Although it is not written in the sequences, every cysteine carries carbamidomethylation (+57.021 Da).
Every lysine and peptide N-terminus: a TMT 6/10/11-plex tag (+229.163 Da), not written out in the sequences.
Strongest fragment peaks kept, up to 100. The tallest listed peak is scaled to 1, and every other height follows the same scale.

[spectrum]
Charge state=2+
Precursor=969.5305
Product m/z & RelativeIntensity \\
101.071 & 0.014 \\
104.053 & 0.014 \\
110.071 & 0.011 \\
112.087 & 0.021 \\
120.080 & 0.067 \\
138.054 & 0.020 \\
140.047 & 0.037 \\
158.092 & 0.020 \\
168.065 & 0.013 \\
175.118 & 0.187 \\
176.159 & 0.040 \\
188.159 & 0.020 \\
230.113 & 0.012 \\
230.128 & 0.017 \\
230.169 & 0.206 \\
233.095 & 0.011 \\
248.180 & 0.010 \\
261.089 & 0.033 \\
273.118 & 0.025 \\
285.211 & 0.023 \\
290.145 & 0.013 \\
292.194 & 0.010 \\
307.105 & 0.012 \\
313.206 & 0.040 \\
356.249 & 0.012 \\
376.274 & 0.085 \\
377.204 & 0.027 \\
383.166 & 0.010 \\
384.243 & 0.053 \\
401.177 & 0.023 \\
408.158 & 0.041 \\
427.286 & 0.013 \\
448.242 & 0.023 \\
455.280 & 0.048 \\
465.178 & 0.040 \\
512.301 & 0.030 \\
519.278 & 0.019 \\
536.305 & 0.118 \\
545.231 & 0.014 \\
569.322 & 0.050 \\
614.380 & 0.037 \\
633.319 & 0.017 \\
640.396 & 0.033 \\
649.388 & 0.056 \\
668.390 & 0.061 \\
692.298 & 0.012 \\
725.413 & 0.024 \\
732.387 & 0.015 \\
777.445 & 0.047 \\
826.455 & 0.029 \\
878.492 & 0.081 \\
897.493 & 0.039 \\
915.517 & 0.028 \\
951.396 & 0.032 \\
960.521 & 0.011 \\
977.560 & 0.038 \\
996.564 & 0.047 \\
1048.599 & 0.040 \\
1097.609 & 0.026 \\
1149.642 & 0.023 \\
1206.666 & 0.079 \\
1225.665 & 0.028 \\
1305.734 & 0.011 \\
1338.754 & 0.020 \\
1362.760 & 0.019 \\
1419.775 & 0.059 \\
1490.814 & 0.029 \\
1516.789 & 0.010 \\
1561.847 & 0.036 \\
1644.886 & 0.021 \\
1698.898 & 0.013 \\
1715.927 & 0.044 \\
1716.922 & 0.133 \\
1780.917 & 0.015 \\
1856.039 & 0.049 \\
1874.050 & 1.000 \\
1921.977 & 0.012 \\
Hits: {"M(ox)AAGGVGTAVTQICK": 0.99}
Calculated mass: 1937.0480 Da | Precursor error: -0.8 ppm | Explained intensity: 41% | Protein: Enoyl reductase (ER) domain-containing protein (NEMVEDRAFT_v1g86996, A7RMP3) | Taxon: Nematostella vectensis | Peptide ends: one end was not made by the enzyme
Fragment assignments: 101.071 -> immonium Q, 104.053 -> immonium M, 230.113 -> int. GTA, 230.169 -> whole tag, 376.274 -> y1, 377.204 -> b1, 384.243 -> b2-CH4SO, 448.242 -> b2, 455.280 -> b3-CH4SO, 512.301 -> b4-CH4SO, 519.278 -> b3, 536.305 -> y2, 569.322 -> b5-CH4SO, 633.319 -> b5, 649.388 -> y3, 668.390 -> b6-CH4SO, 725.413 -> b7-CH4SO, 732.387 -> b6, 777.445 -> y4, 826.455 -> b8-CH4SO, 878.492 -> y5, 897.493 -> b9-CH4SO, 960.521 -> parent-H2O++, 977.560 -> y6, 996.564 -> b10-CH4SO, 1048.599 -> y7, 1097.609 -> b11-CH4SO, 1149.642 -> y8, 1206.666 -> y9, 1225.665 -> b12-CH4SO, 1305.734 -> y10, 1338.754 -> b13-CH4SO, 1362.760 -> y11, 1419.775 -> y12, 1490.814 -> y13, 1561.847 -> y14

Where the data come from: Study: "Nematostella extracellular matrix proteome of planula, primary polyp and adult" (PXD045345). The sample was sourced from Nematostella vectensis. The sample: material: decellularized mesoglea (extracellular matrix). The digesting enzyme was trypsin. For these measurements the instrument was Q Exactive.